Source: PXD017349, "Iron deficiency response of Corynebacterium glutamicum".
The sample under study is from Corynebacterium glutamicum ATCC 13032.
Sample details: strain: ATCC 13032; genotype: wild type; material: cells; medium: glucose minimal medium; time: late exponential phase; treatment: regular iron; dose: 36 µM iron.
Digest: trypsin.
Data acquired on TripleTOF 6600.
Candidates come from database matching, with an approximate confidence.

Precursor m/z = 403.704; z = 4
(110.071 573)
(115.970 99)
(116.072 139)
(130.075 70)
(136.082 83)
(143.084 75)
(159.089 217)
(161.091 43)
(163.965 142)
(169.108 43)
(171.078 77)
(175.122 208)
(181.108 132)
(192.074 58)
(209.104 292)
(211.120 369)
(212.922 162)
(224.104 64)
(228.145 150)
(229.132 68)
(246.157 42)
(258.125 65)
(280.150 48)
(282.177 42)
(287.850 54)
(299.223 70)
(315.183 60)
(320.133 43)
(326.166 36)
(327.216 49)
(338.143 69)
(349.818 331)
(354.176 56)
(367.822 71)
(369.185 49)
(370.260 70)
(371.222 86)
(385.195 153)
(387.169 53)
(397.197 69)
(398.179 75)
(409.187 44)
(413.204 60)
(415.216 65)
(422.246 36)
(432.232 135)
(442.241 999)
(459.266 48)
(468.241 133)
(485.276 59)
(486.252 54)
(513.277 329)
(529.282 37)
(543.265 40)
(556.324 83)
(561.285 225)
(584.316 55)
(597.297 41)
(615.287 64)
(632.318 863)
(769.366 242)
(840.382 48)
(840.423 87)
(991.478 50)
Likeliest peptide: ARVDAASTAHAEWAR [0.99]
Formula: C68H106N24O22 | Theoretical neutral mass: 1610.7914 Da | Intensity explained: 67% | Bond coverage: 12 of 14 | Protein match: Argininosuccinate lyase (argH, O88101) | Protein positions: 458-472 | Observed mass: 1610.787 Da | Order taken from the database: A1-R2, S7-T8
Peaks accounted for: 175.12 (y1); 246.16 (y2); 432.23 (y3); 561.29 (y4); 632.32 (y5); 769.37 (y6); 385.20 (y6++); 840.42 (y7); 228.15 (b2); 327.22 (b3); 442.24 (b4); 513.28 (b5); 584.32 (b6); 229.13 (y2-NH3); 415.22 (y3-NH3); 543.27 (y4-H2O); 615.29 (y5-NH3); 211.12 (b2-NH3); 299.22 (a3); 556.32 (a6); 181.11 (int. AH-CO); 209.10 (int. AH); 258.13 (int. WA); 387.17 (int. AEW); 409.19 (int. AHAE); 110.07 (H immonium); 159.09 (W immonium)